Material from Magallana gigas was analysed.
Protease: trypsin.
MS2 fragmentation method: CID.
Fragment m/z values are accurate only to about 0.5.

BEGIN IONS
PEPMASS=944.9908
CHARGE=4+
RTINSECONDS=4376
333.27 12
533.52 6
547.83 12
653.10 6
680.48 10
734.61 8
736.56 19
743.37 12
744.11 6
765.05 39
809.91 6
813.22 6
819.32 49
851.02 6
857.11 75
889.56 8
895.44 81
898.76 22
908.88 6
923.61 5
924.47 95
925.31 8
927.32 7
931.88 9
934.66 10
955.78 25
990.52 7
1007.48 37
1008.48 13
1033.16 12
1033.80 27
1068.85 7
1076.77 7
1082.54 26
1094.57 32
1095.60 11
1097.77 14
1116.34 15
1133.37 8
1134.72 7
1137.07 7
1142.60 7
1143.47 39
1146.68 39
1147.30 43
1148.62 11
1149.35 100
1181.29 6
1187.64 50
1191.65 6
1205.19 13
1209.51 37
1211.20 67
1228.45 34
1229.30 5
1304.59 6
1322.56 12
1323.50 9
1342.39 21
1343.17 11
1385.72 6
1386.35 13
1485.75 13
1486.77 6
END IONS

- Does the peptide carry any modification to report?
  Nope.

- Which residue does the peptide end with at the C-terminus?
  Lysine, K.

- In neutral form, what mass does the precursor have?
  3775.934 Da, obtained as 4 × (m/z − 1.00728).

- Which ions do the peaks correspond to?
  y(3)+ +DAK at 333.27; y(6)+ +FTV at 680.48; y(9)+ +PTE at 1007.48; y(10)+ +S at 1094.57; y(10)++ at 547.83; y(11)+ +D at 1209.51; y(12)+ +L at 1322.56; y(13)+ +Y at 1485.75; y(13)++ at 743.37; y(17)++ at 934.66; b(14)++ at 736.56; b(18)++ at 898.76; b(19)++ +N at 955.78; b(21)++ +PE at 1068.85; b(23)++ +GV at 1146.68; b(24)++ +Y at 1228.45; b(24)+++ at 819.32; b(25)+++ +L at 857.11; b(26)++ +D at 1342.39; b(26)+++ at 895.44; b(27)++ +S at 1385.72; b(27)+++ at 924.47; b(31)+++ at 1082.54; b(33)+++ +TV at 1149.35; b(34)+++ +D at 1187.64; b(35)+++ +A at 1211.20; y(12)-H2O+ at 1304.59; b(15)++ or b(23)+++ at 765.05; y(9)+ isotope at 1008.48; y(10)+ isotope at 1095.60; y(12)+ isotope at 1323.50; y(13)+ isotope at 1486.77

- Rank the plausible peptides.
  1) KPLAEADLSGVKVYGPGLNPEGVYLDSPTEFTVDAK: firm

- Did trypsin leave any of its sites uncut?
  1, on the C-terminal side of K12.

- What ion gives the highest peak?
  The signal at m/z 1149.35 is annotated b(33)+++: the first 33 residues (KPLAEADLSGVKVYGPGLNPEGVYLDSPTEFTV), charge 3+.